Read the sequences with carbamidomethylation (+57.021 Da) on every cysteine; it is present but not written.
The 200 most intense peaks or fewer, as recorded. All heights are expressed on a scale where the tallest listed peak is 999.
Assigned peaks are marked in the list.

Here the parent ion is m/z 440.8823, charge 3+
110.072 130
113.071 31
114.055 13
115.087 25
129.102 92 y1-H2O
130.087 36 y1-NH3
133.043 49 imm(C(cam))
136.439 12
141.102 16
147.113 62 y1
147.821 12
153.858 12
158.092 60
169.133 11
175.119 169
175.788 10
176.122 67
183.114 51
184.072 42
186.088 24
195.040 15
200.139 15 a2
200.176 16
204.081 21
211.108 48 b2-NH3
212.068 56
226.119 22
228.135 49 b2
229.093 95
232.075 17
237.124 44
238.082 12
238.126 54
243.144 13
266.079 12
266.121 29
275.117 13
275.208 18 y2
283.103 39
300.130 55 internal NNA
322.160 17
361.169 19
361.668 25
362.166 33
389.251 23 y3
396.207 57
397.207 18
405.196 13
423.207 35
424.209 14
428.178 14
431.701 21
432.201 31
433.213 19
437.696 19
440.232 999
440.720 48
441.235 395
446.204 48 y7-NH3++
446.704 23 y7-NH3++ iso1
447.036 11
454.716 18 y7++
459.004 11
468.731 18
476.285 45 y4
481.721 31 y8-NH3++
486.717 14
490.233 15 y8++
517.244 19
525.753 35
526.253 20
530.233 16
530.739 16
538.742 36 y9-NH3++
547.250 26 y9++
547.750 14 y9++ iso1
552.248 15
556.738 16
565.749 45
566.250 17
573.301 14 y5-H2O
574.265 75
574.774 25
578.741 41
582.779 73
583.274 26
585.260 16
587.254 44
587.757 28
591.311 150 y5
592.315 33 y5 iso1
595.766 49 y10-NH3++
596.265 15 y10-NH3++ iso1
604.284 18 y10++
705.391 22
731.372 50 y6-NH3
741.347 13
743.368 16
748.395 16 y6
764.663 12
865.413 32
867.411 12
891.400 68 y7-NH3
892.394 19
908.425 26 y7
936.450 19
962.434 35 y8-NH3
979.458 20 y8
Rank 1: INNACR[Deamidated]DSNKK
Confidence in the match: probable
Calculated monoisotopic mass: 1319.6252 Da | Matched intensity: 25% | Cleavages seen: 10 of 10 | Order not shown by the fragments: none

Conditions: The sample was digested using trypsin. Fragmentation by HCD; spectra measured on Q Exactive.